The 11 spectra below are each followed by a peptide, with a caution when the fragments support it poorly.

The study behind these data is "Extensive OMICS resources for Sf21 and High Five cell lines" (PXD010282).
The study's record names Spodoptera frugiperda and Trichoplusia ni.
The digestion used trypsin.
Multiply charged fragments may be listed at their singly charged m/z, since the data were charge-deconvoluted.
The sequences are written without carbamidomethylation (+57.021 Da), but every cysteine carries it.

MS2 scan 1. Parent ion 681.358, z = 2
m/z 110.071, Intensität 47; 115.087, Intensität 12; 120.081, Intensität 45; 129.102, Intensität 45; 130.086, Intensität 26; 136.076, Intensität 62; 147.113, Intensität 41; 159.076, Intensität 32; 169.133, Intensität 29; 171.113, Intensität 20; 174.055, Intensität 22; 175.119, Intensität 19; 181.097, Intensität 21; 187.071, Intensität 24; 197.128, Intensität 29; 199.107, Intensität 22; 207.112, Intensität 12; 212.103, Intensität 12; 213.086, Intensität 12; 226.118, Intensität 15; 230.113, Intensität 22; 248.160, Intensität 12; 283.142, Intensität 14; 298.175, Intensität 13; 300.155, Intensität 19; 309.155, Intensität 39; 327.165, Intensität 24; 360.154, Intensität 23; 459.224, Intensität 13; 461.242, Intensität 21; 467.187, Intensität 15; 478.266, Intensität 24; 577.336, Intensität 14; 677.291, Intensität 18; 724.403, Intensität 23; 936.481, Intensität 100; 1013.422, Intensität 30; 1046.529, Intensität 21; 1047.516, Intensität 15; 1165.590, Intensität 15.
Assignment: VPTQPDFVW[Dioxidation]LK, probable
Modifications: dioxidation on W9
Share of listed intensity explained: 69%
Residues the ladder does not order: V1-P2, P5-D6, W9-L10
Peak identities: imm F = 120.08, y1-H2O+ = 129.10, y1-NH3+ = 130.09, y1+ = 147.11, a2+ = 169.13, internal PT-CO = 171.11, internal PT-H2O = 181.10, b2+ = 197.13, internal PT = 199.11, internal TQ-H2O = 212.10, internal PD = 213.09, internal QP = 226.12, internal TQ = 230.11, b3+ = 298.18, internal PTQ-H2O = 309.16, internal PTQ = 327.17, internal PDF = 360.15, internal PDFV = 459.22, y3-NH3+ = 461.24, y3+ = 478.27, y4+ = 577.34, internal PDFVW[Dioxidation] = 677.29, y5+ = 724.40, y7+ = 936.48, y8-H2O+ = 1046.53, y8-NH3+ = 1047.52, y9+ = 1165.59

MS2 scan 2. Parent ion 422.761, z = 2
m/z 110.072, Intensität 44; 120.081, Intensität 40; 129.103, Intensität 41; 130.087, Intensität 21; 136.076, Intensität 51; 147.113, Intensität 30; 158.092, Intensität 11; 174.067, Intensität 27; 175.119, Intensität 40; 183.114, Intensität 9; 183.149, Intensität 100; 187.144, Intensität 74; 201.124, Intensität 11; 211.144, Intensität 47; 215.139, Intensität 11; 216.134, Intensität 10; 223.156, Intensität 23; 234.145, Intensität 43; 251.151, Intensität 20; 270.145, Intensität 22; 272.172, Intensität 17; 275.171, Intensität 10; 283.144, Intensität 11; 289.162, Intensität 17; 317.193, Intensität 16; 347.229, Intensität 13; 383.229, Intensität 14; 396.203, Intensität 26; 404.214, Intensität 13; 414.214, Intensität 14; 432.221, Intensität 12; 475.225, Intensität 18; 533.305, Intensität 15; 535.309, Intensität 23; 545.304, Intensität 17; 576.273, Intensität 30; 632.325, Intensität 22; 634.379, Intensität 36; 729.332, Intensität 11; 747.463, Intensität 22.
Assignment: PITSVLSK, uncertain; else PLVSTISK, outside chance; else PISVTLSK, outside chance
Peak identities (best match): y1-H2O+ = 129.10, y1-NH3+ = 130.09, y1+ = 147.11, a2+ = 183.15, b2+ = 211.14, y4-NH3++ = 215.14, y2-H2O+ = 216.13, y2+ = 234.15, y3+ = 347.23, y6+ = 634.38, y7+ = 747.46

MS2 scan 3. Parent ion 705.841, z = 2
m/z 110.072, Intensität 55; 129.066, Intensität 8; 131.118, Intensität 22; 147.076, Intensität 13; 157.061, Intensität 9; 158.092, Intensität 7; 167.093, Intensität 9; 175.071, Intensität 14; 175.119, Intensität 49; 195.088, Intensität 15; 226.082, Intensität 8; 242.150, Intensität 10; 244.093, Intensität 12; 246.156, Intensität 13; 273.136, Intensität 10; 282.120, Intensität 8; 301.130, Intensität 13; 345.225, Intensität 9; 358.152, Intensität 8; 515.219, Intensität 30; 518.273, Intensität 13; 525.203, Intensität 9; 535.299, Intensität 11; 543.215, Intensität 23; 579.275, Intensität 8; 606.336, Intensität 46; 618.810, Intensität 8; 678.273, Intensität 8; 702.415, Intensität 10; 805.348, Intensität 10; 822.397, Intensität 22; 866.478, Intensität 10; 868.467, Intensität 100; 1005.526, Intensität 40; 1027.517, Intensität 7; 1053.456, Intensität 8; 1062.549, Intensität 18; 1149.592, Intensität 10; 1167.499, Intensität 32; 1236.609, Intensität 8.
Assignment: SSSSGHYVAW[Trp->Kynurenin]VAR, probable
Modifications: oxidation to kynurenine on W10
Share of listed intensity explained: 77%
Residues the ladder does not order: Y7-V8
Peak identities: imm H = 110.07, a2+ = 147.08, b2-H2O+ = 157.06, y1-NH3+ = 158.09, internal GH-CO = 167.09, b2+ = 175.07, y1+ = 175.12, internal GH = 195.09, b3-H2O+ = 244.09, y2+ = 246.16, internal HY-CO = 273.14, internal SGH = 282.12, internal HY = 301.13, y3+ = 345.23, internal GHY = 358.15, a6+ = 515.22, y4-NH3+ = 518.27, b6-H2O+ = 525.20, y4+ = 535.30, b6+ = 543.22, y5+ = 606.34, y11++ = 618.81, b8+ = 805.35, y7+ = 868.47, y8+ = 1005.53, y9+ = 1062.55, y11+ = 1236.61

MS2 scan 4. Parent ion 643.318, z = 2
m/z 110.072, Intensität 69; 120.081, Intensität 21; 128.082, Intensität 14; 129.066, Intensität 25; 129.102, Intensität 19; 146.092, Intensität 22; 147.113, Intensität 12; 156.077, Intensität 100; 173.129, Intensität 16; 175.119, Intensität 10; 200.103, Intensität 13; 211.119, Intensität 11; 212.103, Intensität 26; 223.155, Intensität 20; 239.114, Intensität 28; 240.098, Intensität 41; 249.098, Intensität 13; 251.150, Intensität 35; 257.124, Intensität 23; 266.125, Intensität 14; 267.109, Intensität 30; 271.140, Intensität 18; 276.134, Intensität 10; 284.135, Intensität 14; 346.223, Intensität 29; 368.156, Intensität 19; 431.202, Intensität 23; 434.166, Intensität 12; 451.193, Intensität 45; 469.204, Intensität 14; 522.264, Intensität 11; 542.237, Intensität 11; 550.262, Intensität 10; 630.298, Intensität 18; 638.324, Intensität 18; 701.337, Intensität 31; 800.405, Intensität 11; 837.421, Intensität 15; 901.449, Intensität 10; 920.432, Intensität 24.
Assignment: QQQTVAAQFQH, secure
Modifications: none
Share of listed intensity explained: 61%
Specificity: one end was not made by the enzyme
Residues the ladder does not order: A7-Q8
Peak identities: imm H = 110.07, imm F = 120.08, y1+ = 156.08, internal AQ = 200.10, b2-H2O+ = 239.11, b2-NH3+ = 240.10, b2+ = 257.12, y2-H2O+ = 266.13, y2-NH3+ = 267.11, internal AAQ = 271.14, internal QF = 276.13, y2+ = 284.14, b3-NH3+ = 368.16, y3+ = 431.20, b4-NH3+ = 469.20, y4-NH3+ = 542.24, y5+ = 630.30, b6-H2O+ = 638.32, y6+ = 701.34, y7+ = 800.41, b8-H2O+ = 837.42, y8+ = 901.45

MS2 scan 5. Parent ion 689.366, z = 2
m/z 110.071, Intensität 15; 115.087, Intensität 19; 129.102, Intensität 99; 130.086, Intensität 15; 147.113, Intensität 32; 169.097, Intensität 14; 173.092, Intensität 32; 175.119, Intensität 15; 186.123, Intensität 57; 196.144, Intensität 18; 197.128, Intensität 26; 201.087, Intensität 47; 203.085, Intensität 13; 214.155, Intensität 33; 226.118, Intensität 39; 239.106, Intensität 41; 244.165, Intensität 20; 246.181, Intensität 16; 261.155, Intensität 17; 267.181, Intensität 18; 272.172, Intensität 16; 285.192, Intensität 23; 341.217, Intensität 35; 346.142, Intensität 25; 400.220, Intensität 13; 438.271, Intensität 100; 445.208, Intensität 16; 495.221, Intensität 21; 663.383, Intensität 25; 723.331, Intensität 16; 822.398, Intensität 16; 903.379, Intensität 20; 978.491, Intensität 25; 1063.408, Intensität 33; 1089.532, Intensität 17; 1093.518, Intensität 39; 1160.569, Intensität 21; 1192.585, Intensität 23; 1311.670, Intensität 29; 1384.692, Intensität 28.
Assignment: GKVN[Deamidated]GVVLDSCTK, probable
Modifications: deamidation on N4
Share of listed intensity explained: 36%
Residues the ladder does not order: G1-K2, G5-V6, L8-D9, S10-T12
Peak identities: y1-H2O+ = 129.10, y1-NH3+ = 130.09, y1+ = 147.11, b2-NH3+ = 169.10, b2+ = 186.12, b3-H2O+ = 267.18, b3+ = 285.19, b4+ = 400.22, y4+ = 495.22, y6+ = 723.33, y7+ = 822.40, y9+ = 978.49, y10+ = 1093.52, y11+ = 1192.59

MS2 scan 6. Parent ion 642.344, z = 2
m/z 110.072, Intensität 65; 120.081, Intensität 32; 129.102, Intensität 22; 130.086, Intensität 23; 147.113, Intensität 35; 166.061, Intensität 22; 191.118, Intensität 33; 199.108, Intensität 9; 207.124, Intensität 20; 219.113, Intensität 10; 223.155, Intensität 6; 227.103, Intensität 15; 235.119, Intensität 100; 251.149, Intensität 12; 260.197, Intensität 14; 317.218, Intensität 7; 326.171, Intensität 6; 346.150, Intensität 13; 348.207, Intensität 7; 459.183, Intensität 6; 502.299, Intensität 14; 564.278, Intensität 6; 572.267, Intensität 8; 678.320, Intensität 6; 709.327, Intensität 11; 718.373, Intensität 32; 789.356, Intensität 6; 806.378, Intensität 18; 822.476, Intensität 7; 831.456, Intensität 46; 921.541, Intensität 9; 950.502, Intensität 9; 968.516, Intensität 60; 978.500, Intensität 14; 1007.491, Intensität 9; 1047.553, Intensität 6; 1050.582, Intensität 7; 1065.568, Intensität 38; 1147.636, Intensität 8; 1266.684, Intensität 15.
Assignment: AFPHLTDNQIK, secure
Modifications: none
Share of listed intensity explained: 76%
Residues the ladder does not order: A1-F2, T6-D7, N8-Q9
Peak identities: imm H = 110.07, imm F = 120.08, y1-H2O+ = 129.10, y1-NH3+ = 130.09, y1+ = 147.11, a2+ = 191.12, internal PH-CO = 207.12, b2+ = 219.11, internal HL-CO = 223.16, internal PH = 235.12, internal HL = 251.15, y2+ = 260.20, internal TDNQ = 459.18, y4+ = 502.30, internal PHLTD = 564.28, internal PHLTDN = 678.32, y6+ = 718.37, y7+ = 831.46, y8-H2O+ = 950.50, y8+ = 968.52, y9-H2O+ = 1047.55, y9+ = 1065.57

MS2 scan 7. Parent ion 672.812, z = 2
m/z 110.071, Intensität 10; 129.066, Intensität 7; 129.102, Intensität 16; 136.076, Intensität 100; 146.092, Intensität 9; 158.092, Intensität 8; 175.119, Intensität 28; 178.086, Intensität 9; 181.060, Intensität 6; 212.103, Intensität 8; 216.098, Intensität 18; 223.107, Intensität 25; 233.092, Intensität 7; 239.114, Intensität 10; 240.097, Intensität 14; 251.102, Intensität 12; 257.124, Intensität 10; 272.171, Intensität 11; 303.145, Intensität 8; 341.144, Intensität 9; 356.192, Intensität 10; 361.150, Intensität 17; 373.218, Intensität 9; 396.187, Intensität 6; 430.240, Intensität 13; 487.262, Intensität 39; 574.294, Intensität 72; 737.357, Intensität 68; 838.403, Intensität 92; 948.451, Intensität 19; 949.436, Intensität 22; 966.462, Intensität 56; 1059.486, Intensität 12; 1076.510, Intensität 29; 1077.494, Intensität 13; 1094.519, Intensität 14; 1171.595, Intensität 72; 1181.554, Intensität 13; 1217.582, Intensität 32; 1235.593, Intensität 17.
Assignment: YSQQTYSGGPTR, secure
Modifications: none
Share of listed intensity explained: 74%
Source protein: Heterogeneous nuclear ribonucleoprotein A1, A2/B1 homolog (LOC118269926, A0A2H1VBA5)
Specificity: one end was not made by the enzyme
Residues the ladder does not order: P10-T11
Peak identities: imm Y = 136.08, y1-NH3+ = 158.09, y1+ = 175.12, internal GGP = 212.10, internal SQ = 216.10, a2+ = 223.11, b2-H2O+ = 233.09, b2+ = 251.10, internal QQ = 257.12, y3-NH3+ = 356.19, b3-H2O+ = 361.15, y3+ = 373.22, y4+ = 430.24, y5+ = 487.26, y6+ = 574.29, y7+ = 737.36, y8+ = 838.40, y9-H2O+ = 948.45, y9-NH3+ = 949.44, y9+ = 966.46, y10-H2O+ = 1076.51, y10-NH3+ = 1077.49, y10+ = 1094.52, y11+ = 1181.55

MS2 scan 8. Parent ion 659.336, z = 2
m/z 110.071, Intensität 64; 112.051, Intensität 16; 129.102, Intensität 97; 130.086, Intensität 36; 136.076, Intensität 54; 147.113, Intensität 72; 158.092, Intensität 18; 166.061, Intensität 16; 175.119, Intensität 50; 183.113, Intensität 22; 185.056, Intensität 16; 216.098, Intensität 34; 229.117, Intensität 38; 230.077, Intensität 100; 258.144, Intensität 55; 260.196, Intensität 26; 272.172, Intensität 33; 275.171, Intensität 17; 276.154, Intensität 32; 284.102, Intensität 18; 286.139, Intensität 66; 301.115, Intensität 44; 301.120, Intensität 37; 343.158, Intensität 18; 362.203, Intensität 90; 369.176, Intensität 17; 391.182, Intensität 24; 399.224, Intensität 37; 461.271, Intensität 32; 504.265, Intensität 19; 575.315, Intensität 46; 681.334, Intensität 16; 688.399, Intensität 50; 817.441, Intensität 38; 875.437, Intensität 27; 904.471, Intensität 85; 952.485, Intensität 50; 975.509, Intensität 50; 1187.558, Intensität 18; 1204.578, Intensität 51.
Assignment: IN[Deamidated]NASELNVSQK, secure
Modifications: deamidation on N2
Share of listed intensity explained: 60%
Residues the ladder does not order: none
Peak identities: y1-H2O+ = 129.10, y1-NH3+ = 130.09, y1+ = 147.11, internal SQ = 216.10, b2+ = 229.12, internal N[Deamidated]N = 230.08, y2-NH3+ = 258.14, y2+ = 275.17, internal N[Deamidated]NA = 301.12, b3+ = 343.16, y3+ = 362.20, y4+ = 461.27, y5+ = 575.32, y6+ = 688.40, y7+ = 817.44, y8+ = 904.47, y9+ = 975.51, y11-NH3+ = 1187.56, y11+ = 1204.58

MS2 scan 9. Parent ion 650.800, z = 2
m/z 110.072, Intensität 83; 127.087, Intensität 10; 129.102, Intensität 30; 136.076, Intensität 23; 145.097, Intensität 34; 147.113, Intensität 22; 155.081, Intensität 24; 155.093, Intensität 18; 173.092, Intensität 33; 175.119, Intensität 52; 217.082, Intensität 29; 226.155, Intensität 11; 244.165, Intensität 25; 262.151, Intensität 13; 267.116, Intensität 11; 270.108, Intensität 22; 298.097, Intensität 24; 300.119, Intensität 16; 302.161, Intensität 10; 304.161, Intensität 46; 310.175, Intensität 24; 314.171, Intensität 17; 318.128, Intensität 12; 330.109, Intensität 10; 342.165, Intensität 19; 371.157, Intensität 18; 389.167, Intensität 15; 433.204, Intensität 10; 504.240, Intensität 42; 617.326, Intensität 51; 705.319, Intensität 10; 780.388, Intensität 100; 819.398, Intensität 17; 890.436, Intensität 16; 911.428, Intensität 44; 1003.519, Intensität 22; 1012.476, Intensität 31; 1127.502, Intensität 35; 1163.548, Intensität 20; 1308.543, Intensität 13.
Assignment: ATDTMYIAEER isolated at M+1, secure
Modifications: none
Share of listed intensity explained: 62%
Source protein: Inorganic pyrophosphatase (LOC118282016, A0A9R0ETK2)
Residues the ladder does not order: A1-T2
Peak identities: imm Y = 136.08, a2+ = 145.10, b2-H2O+ = 155.08, b2+ = 173.09, y1+ = 175.12, internal TD = 217.08, b3-H2O+ = 270.11, internal TDT-H2O = 300.12, y2+ = 304.16, internal IAE = 314.17, internal TDT = 318.13, b4-H2O+ = 371.16, b4+ = 389.17, y3+ = 433.20, y4+ = 504.24, y5+ = 617.33, y6+ = 780.39, y7+ = 911.43, y8+ = 1012.48, y9+ = 1127.50

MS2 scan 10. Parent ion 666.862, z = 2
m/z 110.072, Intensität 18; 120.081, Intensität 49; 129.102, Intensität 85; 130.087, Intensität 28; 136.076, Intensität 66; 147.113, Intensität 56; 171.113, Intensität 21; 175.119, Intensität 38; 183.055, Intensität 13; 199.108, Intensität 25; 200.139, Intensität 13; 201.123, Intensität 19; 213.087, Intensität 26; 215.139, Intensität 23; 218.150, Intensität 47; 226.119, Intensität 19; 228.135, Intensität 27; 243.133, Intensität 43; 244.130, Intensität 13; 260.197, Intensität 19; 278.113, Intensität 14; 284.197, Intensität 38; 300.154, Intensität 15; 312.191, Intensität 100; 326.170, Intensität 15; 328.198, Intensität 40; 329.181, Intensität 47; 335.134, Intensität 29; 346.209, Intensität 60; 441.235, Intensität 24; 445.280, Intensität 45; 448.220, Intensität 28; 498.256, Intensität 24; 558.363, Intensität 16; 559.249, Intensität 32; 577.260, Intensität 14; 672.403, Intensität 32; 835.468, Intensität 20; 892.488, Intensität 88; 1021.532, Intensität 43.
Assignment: [Formyl]-GLLEGYNLVQAK, probable
Modifications: formylation on the N-terminus
Share of listed intensity explained: 81%
Residues the ladder does not order: G1-L2
Peak identities: y1-H2O+ = 129.10, y1-NH3+ = 130.09, imm Y = 136.08, y1+ = 147.11, a2+ = 171.11, b2+ = 199.11, y2-H2O+ = 200.14, y2-NH3+ = 201.12, internal LE-CO = 215.14, y2+ = 218.15, internal NL = 228.14, internal LE = 243.13, internal YN = 278.11, a3+ = 284.20, internal LEG = 300.15, b3+ = 312.19, y3-H2O+ = 328.20, y3-NH3+ = 329.18, internal GYN = 335.13, y3+ = 346.21, b4+ = 441.24, y4+ = 445.28, internal GYNL = 448.22, b5+ = 498.26, y5+ = 558.36, y6+ = 672.40, y7+ = 835.47, y8+ = 892.49, y9+ = 1021.53

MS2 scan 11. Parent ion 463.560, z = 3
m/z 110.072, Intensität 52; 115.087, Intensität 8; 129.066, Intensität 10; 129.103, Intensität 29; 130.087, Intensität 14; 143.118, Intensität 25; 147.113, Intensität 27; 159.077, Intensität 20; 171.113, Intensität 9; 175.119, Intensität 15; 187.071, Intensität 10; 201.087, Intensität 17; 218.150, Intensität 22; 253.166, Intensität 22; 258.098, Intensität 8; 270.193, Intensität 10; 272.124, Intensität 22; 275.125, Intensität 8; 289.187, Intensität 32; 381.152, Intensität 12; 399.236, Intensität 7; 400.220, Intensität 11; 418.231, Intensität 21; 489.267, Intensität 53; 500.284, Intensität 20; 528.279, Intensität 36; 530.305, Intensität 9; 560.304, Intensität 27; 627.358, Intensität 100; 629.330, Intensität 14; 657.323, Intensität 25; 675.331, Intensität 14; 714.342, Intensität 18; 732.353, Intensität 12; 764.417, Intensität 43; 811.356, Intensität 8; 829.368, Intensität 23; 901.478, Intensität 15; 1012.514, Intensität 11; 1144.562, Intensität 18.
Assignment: IREEEGN[Deamidated]AAEAAK, secure
Modifications: deamidation on N7
Share of listed intensity explained: 60%
Source protein: 26S proteasome non-ATPase regulatory subunit 12 (LOC118264598, A0A2H1WLC9)
Residues the ladder does not order: I1-R2
Peak identities: y1-H2O+ = 129.10, y1-NH3+ = 130.09, y1+ = 147.11, internal EG-CO = 159.08, internal EG = 187.07, internal AE = 201.09, y2+ = 218.15, b2-NH3+ = 253.17, b2+ = 270.19, internal AAE = 272.12, y3+ = 289.19, b3+ = 399.24, y4-H2O+ = 400.22, y4+ = 418.23, y5+ = 489.27, a4+ = 500.28, b4+ = 528.28, y6+ = 560.30, a5+ = 629.33, b5+ = 657.32, y7+ = 675.33, b6+ = 714.34, y8+ = 732.35, b7-H2O+ = 811.36, b7+ = 829.37